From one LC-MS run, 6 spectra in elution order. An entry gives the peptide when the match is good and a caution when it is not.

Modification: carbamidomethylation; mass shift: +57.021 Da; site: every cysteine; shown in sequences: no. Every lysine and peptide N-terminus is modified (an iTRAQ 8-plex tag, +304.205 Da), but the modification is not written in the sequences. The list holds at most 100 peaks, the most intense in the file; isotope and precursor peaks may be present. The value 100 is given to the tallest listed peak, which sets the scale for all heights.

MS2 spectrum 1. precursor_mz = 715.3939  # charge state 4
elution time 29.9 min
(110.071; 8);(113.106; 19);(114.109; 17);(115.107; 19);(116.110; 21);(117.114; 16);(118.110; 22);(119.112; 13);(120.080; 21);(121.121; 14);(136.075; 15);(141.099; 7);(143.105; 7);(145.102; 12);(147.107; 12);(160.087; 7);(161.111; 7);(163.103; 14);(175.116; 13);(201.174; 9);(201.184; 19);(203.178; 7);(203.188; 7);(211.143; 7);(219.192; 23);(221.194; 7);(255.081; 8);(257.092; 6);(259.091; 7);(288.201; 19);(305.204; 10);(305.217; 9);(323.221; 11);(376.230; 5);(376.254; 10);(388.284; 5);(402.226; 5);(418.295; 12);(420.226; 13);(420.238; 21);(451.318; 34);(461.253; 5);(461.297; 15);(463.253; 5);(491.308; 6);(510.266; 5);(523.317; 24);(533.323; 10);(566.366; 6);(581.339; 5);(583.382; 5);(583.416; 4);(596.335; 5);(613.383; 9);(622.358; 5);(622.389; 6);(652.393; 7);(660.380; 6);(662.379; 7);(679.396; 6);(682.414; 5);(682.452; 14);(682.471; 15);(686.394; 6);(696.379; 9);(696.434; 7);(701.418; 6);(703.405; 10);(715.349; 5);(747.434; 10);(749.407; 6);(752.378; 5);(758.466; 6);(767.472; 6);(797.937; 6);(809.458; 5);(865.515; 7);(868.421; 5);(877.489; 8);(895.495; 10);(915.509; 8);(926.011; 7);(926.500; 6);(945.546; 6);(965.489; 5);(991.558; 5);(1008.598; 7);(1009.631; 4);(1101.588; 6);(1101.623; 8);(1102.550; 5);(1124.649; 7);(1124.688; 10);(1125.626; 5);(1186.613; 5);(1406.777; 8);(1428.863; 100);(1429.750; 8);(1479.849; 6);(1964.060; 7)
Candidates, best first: {"AFVGNTIGQAN[Deamidated]GVYDKPLDLR at M+1": "toss-up", "AFVGN[Deamidated]TIGQAN[Deamidated]GVYDKPLDLR": "long shot"}
Interpreted peaks (best match):
113.106 → reporter ion
114.109 → reporter ion
115.107 → reporter ion
116.110 → reporter ion
117.114 → reporter ion
118.110 → reporter ion
119.112 → reporter ion
121.121 → reporter ion
136.075 → imm Y
175.116 → y1
288.201 → y2
376.254 → b1
523.317 → b2
596.335 → y5-NH3
622.389 → b3
662.379 → y8^2
679.396 → b4
703.405 → y9-NH3^2
797.937 → y11^2
877.489 → b6-NH3
926.011 → y14^2
1479.849 → y10
1964.060 → y15

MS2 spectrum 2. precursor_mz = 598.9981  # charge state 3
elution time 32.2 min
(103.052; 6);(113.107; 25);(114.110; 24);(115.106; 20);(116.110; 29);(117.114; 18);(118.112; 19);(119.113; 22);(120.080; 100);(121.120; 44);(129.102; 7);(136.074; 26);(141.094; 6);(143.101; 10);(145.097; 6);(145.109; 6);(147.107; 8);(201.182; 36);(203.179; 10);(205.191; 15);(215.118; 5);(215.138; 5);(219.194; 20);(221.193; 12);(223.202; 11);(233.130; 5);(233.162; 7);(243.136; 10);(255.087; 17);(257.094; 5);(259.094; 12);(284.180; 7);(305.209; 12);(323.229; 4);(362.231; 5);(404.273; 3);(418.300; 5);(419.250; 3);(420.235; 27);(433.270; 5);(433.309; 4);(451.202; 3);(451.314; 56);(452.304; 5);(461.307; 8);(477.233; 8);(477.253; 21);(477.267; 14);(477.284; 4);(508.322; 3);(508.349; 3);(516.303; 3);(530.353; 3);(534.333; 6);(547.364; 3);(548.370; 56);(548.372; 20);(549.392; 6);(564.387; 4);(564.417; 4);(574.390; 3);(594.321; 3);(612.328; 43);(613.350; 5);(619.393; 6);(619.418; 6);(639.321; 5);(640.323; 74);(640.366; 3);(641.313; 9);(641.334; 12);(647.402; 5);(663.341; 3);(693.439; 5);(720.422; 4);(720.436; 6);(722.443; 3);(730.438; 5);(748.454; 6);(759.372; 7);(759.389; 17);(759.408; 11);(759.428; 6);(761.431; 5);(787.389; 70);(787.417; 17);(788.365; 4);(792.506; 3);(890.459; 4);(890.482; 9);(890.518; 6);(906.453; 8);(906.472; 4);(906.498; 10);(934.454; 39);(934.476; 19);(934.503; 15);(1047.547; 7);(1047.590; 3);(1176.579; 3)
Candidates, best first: {"N[Deamidated]GYFFLEAPK": "near certain"}
Mods: deamidation on N1
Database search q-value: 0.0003
Stretches of unproven order: none
Interpreted peaks:
113.107 → reporter ion
114.110 → reporter ion
115.106 → reporter ion
116.110 → reporter ion
117.114 → reporter ion
118.112 → reporter ion
119.113 → reporter ion
121.120 → reporter ion
136.074 → imm Y
420.235 → b1
433.309 → y1-H2O
451.314 → y1
477.267 → b2
548.372 → y2
612.328 → a3
619.418 → y3
640.323 → b3
730.438 → y4-H2O
748.454 → y4
787.389 → b4
934.454 → b5
1047.547 → b6
1176.579 → b7

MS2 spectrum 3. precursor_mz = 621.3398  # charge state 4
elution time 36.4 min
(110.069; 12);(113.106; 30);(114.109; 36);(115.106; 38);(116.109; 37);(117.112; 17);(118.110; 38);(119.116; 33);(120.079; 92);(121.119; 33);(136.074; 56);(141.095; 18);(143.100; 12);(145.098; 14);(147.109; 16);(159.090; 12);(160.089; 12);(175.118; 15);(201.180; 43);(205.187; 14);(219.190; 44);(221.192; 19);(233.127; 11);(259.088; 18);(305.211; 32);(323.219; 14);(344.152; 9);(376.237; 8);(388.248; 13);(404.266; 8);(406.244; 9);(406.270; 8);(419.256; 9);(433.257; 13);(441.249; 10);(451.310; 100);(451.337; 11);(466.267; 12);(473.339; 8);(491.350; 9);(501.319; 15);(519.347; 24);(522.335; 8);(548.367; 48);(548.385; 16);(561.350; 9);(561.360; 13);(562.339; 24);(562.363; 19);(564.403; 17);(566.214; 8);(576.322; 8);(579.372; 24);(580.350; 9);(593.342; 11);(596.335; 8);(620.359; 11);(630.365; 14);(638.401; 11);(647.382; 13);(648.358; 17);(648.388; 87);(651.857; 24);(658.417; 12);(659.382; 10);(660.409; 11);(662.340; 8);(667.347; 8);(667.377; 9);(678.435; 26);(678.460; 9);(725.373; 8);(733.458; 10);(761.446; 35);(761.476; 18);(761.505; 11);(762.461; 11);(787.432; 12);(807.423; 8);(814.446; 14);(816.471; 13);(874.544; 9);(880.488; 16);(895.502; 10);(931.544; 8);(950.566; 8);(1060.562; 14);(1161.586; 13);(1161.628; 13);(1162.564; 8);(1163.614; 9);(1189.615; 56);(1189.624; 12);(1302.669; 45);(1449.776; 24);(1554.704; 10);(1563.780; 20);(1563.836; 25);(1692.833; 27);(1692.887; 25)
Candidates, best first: {"TLELLESNSYFGM[Oxidation]QPK at M+1": "very likely", "TLELLESN[Deamidated]SYFGM[Oxidation]QPK": "long shot"}
Mods: oxidation on M13
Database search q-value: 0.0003
Stretches of unproven order: T1-L2, E6-F11, G12-Q14
Interpreted peaks (best match):
113.106 → reporter ion
114.109 → reporter ion
115.106 → reporter ion
116.109 → reporter ion
117.112 → reporter ion
118.110 → reporter ion
119.116 → reporter ion
121.119 → reporter ion
136.074 → imm Y
305.211 → whole tag
451.310 → y1
491.350 → a2
519.347 → b2
548.367 → y2
630.365 → b3-H2O
648.388 → b3
658.417 → y3-H2O
761.476 → b4
874.544 → b5
880.488 → y5

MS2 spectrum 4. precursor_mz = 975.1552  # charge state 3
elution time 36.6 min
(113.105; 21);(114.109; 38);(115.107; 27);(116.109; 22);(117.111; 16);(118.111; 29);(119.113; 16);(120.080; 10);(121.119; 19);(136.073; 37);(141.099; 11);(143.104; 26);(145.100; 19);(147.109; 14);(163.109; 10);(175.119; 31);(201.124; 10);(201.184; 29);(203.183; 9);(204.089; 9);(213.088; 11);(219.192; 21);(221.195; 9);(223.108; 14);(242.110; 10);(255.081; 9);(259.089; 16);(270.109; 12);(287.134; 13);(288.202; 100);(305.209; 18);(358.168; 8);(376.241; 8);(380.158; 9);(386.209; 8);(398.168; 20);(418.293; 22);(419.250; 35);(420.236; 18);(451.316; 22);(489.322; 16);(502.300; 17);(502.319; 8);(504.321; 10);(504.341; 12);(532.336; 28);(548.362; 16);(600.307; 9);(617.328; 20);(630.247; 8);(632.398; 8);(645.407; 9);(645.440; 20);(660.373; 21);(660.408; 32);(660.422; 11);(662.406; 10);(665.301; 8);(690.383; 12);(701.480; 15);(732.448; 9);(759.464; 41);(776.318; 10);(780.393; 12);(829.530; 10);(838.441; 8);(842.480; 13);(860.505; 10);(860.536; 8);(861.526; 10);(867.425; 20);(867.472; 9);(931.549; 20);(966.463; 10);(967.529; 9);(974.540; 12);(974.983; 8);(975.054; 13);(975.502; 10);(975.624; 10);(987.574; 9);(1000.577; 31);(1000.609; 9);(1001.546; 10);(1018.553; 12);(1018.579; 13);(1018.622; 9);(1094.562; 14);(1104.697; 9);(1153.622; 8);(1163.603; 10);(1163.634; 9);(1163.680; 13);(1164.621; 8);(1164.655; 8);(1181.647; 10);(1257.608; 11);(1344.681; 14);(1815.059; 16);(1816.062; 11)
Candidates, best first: {"NLQVTASYPDGQSYQVSYN[Deamidated]VDLR at M+1": "very likely"}
Mods: deamidation on N19
Stretches of unproven order: P9-S13, Q15-V16, V20-D21
Interpreted peaks:
113.105 → reporter ion
114.109 → reporter ion
115.107 → reporter ion
116.109 → reporter ion
117.111 → reporter ion
118.111 → reporter ion
119.113 → reporter ion
121.119 → reporter ion
136.073 → imm Y
175.119 → y1
270.109 → internal PDG
288.202 → y2
386.209 → y3-NH3
398.168 → internal PDGQ
419.250 → b1
502.300 → y4
504.341 → a2
532.336 → b2
600.307 → y5-NH3
617.328 → y5
632.398 → a3
660.408 → b3
759.464 → b4
780.393 → y6
860.505 → b5
867.425 → y7
931.549 → b6
1000.577 → b7-H2O
1001.546 → b7-NH3
1018.579 → b7
1094.562 → y9
1163.634 → b8-H2O
1164.621 → b8-NH3
1181.647 → b8
1257.608 → y10

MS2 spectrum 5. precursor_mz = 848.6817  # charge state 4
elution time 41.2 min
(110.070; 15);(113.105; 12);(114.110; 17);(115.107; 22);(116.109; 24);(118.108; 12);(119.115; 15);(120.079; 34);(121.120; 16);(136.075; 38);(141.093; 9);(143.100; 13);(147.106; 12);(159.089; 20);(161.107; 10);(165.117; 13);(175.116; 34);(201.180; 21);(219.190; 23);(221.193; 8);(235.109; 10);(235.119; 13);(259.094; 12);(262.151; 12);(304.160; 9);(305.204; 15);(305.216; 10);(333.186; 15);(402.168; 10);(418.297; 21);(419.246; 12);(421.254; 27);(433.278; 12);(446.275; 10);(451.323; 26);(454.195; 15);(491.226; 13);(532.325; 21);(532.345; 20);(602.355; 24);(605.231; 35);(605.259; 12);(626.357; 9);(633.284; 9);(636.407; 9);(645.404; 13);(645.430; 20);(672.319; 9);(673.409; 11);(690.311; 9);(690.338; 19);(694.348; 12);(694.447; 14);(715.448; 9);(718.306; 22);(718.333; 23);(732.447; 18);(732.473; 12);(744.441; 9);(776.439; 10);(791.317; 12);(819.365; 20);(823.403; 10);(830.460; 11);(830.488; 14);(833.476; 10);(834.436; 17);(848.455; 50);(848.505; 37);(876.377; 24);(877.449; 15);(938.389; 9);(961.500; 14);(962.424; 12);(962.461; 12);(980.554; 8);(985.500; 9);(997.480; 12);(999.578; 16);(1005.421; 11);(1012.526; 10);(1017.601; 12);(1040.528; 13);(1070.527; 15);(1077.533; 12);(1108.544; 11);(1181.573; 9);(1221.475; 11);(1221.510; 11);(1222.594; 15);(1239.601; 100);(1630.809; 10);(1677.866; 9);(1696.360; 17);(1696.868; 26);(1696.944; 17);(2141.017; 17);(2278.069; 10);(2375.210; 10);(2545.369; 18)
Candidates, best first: {"NLLSPSTPHFFNTLYDPYREGTDFVR at M+1": "very likely"}
Mods: only the fixed ones
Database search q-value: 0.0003
Source protein: UDP-arabinopyranose mutase (Ahy_A05g024137, A0A445D5H5)
Taxon: Arachis hypogaea
Stretches of unproven order: N1-L2, P5-T7, P8-H9, F10-N12, L14-D16, P17-R19, G21-D23, F24-V25
Interpreted peaks:
110.070 → imm H
113.105 → reporter ion
114.110 → reporter ion
115.107 → reporter ion
116.109 → reporter ion
118.108 → reporter ion
119.115 → reporter ion
121.120 → reporter ion
136.075 → imm Y
175.116 → y1
305.216 → whole tag
421.254 → y3
532.345 → b2
626.357 → b9^2
645.430 → b3
694.348 → y6
715.448 → b4-NH3
732.447 → b4
823.403 → y7
830.460 → b12^2
961.500 → y8-H2O
962.461 → y8-NH3
999.578 → b7-H2O
1017.601 → b7
1070.527 → y17^2
1222.594 → y10-NH3
1239.601 → y10
1630.809 → y13

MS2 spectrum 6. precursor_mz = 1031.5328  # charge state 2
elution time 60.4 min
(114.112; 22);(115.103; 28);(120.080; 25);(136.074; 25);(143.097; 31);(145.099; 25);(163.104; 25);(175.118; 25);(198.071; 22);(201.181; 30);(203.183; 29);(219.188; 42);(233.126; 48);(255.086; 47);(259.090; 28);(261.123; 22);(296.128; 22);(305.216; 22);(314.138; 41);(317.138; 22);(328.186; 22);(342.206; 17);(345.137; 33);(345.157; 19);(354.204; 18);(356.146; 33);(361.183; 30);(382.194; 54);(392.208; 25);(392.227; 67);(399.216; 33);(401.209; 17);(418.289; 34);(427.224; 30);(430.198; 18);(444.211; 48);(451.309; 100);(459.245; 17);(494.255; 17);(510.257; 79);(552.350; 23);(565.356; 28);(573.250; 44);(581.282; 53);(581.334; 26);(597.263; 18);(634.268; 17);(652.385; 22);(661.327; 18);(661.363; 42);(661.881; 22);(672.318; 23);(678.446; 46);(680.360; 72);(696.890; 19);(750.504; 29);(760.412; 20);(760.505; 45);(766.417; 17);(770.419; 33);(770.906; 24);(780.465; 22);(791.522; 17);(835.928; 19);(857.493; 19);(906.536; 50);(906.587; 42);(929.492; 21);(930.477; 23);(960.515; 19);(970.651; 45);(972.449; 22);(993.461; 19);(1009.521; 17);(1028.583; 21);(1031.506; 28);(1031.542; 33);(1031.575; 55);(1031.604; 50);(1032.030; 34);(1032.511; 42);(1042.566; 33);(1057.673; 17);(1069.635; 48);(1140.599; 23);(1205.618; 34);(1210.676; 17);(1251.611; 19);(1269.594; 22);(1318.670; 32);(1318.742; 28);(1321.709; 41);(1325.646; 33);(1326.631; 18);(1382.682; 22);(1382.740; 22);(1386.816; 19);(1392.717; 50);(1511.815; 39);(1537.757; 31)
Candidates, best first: {"LFILDYHDAFMPYL": "toss-up"}
Interpreted peaks:
114.112 → reporter ion
115.103 → reporter ion
136.074 → imm Y
305.216 → whole tag
392.227 → y3
418.289 → b1
565.356 → b2
661.363 → b8^2
678.446 → b3
696.890 → b9^2
770.419 → b10^2
791.522 → b4
835.928 → b11^2
993.461 → y8
1031.542 → precursor^2
1069.635 → b6
1321.709 → b8

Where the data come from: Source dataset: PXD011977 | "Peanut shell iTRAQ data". The analysed material came from Arachis hypogaea. Experimental condition: run type: fraction series; material: shell; extract: high-pH reversed-phase peptide fraction; itraq channels: mixed treatment conditions. The proteins were cleaved with trypsin. The peptides were measured on TripleTOF 5600.